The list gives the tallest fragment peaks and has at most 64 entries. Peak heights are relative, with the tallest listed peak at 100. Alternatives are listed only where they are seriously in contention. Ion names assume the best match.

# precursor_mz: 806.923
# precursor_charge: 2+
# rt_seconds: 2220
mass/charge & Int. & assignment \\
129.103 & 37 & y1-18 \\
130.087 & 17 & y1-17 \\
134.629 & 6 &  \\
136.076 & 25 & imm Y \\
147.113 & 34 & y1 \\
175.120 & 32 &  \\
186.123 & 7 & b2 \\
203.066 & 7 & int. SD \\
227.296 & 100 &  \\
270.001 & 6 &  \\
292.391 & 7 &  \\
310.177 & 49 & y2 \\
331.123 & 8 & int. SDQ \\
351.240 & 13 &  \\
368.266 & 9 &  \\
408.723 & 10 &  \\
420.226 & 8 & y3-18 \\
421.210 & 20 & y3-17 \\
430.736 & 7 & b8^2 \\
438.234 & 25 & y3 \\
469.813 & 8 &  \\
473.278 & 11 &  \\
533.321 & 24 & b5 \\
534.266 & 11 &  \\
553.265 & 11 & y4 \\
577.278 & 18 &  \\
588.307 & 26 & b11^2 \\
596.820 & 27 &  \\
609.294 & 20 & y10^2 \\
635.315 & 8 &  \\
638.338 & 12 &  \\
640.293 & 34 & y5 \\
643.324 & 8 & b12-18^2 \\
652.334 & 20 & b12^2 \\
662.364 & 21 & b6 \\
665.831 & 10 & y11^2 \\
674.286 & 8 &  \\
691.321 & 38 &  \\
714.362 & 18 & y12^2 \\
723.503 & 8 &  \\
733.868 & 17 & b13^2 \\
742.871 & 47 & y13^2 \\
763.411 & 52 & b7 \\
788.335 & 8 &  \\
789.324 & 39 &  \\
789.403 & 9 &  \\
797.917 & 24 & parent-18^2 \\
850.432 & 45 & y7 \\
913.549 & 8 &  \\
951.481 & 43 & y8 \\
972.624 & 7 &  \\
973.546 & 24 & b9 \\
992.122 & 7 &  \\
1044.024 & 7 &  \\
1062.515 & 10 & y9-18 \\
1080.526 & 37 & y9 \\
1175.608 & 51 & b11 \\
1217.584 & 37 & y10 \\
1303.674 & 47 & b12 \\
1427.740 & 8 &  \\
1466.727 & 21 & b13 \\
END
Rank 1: KGPLHETPISDQYK [99%]
Chemical formula: C72H113N19O23
Calculated mass: 1611.8257 Da
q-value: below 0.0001
Neutral mass: 1611.831 Da
Residues the ladder does not order: none

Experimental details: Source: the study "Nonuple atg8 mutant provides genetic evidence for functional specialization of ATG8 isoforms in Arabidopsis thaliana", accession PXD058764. The sample comes from Arabidopsis thaliana. Experimental condition: strain: Col-0; material: seedlings, 7-day-old; extract: streptavidin pull-down of biotinylated proteins, on-bead trypsin digest. The peptides result from digestion with trypsin. Fragmentation by HCD; spectra measured on Orbitrap Exploris 480.